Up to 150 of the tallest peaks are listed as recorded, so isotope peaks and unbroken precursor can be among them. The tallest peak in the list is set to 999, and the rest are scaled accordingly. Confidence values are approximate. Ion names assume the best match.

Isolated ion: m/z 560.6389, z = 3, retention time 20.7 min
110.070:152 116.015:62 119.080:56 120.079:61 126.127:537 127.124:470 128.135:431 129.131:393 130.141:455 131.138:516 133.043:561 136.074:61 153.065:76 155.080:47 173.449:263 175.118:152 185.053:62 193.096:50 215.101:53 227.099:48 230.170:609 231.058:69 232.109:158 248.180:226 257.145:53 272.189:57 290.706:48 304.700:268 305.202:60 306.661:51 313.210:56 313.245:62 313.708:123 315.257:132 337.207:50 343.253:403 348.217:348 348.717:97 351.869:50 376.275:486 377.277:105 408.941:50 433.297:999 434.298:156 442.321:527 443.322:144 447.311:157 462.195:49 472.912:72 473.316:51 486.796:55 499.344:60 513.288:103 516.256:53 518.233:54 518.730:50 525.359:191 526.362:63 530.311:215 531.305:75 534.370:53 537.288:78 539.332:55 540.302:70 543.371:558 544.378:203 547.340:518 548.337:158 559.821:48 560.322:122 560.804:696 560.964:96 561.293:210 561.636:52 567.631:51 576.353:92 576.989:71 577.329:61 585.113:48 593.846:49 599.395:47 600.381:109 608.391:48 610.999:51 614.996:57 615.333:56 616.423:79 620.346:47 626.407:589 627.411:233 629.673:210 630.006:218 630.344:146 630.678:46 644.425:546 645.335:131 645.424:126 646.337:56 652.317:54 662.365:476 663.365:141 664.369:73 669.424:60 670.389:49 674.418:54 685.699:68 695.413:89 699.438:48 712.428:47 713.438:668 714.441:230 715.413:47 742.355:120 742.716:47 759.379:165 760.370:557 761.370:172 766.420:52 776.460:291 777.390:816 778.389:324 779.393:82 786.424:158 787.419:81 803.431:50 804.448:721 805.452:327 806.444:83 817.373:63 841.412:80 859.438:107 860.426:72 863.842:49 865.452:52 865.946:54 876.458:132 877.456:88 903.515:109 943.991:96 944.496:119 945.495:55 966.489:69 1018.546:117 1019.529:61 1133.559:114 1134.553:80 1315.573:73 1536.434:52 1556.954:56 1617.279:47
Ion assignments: y1 +K[+229.1629] = 376.275 | y2 +G = 433.297 | y3 +N = 547.340 | y4 +D = 662.365 | y5 +D = 777.390 | y6 +V = 876.458 | b1 +[+229.1629]-I = 343.253 | b2 +V = 442.321 | b3 +T = 543.371 | b4 +T = 644.425 | b5 +C[+57.0215] = 804.448 | b6 +V = 903.515 | b7 +D = 1018.546 | b8 +D = 1133.559 | y3-17 = 530.311 | y4-17 = 645.335 | y5-18 = 759.379 | y5-17 = 760.370 | y6-17 = 859.438 | b3-18 = 525.359 | b4-18 = 626.407 | a1 = 315.257 | a4 = 616.423 | VD internal = 215.101 | DD internal = 231.058 | C(cam) immonium = 133.043 | cleaved tag = 230.170 | reporter ion = 126.127 | reporter ion = 127.124 | reporter ion = 128.135 | reporter ion = 129.131 | reporter ion = 130.141 | reporter ion = 131.138 | y1 13C = 377.277 | y2 13C = 434.298 | b2 13C = 443.322 | b3-18 13C = 526.362 | b3 13C = 544.378 | b4-18 13C = 627.411 | b4 13C = 645.424 | y4-17 13C = 646.337 | y4 13C = 663.365 | y4 13C2 = 664.369 | y5-17 13C = 761.370 | y5 13C = 778.389 | y5 13C2 = 779.393 | b5 13C = 805.452 | y6 13C = 877.456 | b8 13C = 1134.553
Hits:
* [+229.1629]-IVTTC[+57.0215]VDDNGK[+229.1629], very strong
PTMs: a TMT 6/10/11-plex tag on the N-terminus, carbamidomethylation on C5 and a TMT 6/10/11-plex tag on K11 | Elemental formula: C65[13C]8H124N16[15N]2O24S | Monoisotopic mass: 1678.8966 Da | Precursor error: -1.0 ppm | Share of listed intensity explained: 60% | Observed mass: 1678.895 Da | Order not shown by the fragments: none

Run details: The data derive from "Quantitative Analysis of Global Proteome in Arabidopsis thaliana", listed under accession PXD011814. The sample is from Arabidopsis thaliana. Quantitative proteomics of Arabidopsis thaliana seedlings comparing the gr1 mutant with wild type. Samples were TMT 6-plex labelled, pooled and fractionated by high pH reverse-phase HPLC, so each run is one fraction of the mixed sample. Recorded for this sample: material: seedling. Cleaved with trypsin. MS/MS on Q Exactive, fragmentation by HCD.